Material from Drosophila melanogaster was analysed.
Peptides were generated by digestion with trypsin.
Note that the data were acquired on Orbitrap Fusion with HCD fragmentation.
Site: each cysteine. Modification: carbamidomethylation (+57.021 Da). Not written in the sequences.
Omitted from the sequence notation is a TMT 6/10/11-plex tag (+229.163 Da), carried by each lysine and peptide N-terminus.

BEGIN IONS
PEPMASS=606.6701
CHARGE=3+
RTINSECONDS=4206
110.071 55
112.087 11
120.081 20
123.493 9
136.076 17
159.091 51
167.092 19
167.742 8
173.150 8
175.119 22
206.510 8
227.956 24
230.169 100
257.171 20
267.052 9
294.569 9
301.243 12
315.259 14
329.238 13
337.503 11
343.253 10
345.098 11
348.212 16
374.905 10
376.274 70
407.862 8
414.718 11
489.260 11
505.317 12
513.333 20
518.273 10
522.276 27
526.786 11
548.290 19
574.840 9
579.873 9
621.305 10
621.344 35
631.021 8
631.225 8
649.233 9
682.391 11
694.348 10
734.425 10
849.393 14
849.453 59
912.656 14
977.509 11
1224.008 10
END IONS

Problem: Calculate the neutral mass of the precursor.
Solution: 1816.988 Da, found by subtracting 1.00728 from the m/z and multiplying the difference by 3.

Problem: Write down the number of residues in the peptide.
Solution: It has 11 residues.

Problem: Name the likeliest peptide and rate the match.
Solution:
* EYVIDWAQAHK - confident

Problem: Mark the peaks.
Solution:
- imm. H, 110.071
- imm. Y, 136.076
- imm. W, 159.091
- whole tag, 230.169
- y2^2, 257.171
- y1, 376.274
- y2, 513.333
- b2, 522.276
- b3, 621.344
- b4, 734.425
- b5, 849.453

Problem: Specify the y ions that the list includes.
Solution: y1 and y2.